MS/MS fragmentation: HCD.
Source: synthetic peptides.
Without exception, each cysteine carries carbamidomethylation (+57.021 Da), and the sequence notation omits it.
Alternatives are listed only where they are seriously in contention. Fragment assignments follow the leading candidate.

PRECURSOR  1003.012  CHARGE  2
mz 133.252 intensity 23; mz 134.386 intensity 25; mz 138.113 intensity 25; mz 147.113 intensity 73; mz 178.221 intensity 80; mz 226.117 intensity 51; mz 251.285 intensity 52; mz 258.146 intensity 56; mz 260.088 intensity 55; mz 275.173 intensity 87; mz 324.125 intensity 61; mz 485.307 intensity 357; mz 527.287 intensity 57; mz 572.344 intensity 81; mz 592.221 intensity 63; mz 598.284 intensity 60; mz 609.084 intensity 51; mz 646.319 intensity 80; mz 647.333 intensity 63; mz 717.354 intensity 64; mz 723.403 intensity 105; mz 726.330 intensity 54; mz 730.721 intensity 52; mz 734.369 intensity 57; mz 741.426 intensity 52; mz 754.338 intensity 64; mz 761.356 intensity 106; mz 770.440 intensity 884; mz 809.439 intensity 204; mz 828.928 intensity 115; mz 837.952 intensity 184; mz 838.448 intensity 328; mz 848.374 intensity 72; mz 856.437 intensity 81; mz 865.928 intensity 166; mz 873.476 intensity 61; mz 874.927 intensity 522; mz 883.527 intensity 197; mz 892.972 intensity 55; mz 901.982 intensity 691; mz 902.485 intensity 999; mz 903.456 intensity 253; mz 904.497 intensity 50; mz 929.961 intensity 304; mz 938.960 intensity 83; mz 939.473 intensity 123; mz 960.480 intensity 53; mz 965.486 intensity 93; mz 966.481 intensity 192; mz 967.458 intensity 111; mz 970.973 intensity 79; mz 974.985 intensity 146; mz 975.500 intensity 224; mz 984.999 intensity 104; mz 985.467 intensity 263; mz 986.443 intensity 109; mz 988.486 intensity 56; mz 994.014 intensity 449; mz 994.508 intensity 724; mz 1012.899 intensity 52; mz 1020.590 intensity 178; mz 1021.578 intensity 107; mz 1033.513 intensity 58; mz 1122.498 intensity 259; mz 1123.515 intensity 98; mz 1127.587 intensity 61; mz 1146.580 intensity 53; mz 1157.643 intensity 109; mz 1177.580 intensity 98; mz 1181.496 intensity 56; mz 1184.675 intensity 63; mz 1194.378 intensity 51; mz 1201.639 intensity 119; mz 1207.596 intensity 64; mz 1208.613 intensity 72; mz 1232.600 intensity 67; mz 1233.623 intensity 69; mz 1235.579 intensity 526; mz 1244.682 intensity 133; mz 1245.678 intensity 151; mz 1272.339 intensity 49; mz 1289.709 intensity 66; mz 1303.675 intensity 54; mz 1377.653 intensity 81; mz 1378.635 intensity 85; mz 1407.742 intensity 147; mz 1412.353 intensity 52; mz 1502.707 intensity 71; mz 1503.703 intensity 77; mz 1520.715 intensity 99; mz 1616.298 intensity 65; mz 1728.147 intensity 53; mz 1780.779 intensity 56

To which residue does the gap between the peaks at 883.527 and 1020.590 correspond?
gap=137.063; residue=histidine (H); residue mass=137.059

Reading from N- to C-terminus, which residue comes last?
Residue: lysine (K).

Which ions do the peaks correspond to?
147.113 -> y1; 275.173 -> y2; 485.307 -> y4; 572.344 -> y5; 770.440 -> y7; 883.527 -> y8; 1020.590 -> y9; 1157.643 -> y10; 1244.682 -> y11; 1407.742 -> y12; 809.439 -> y14++; 837.952 -> y15++; 873.476 -> y16++; 901.982 -> y17++; 260.088 -> b3; 598.284 -> b7; 761.356 -> b8; 848.374 -> b9; 1122.498 -> b11; 1235.579 -> b12; 717.354 -> b14++; 1520.715 -> b15; 865.928 -> b17++; 929.961 -> b18++; 258.146 -> y2-NH3; 892.972 -> y17-H2O++; 1502.707 -> b15-H2O; 994.014 -> p-H2O++; 994.508 -> p-NH3++; 226.117 -> AGP internal; 838.448 -> y15++ isotope; 902.485 -> y17++ isotope; 1245.678 -> y11 isotope; 1503.703 -> b15-H2O isotope

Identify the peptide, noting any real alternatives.
SDGAGPLYSHHLPTSPLQK
Conf.: secure, 99%

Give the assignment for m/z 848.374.
m/z 848.374 represents b9, namely the first 9 residues (SDGAGPLYS), charge 1+.

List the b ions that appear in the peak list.
b3, b7, b8, b9, b11, b12, b14, b15, b17 and b18.

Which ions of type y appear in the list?
y1, y2, y4, y5, y7, y8, y9, y10, y11, y12, y14, y15, y16 and y17.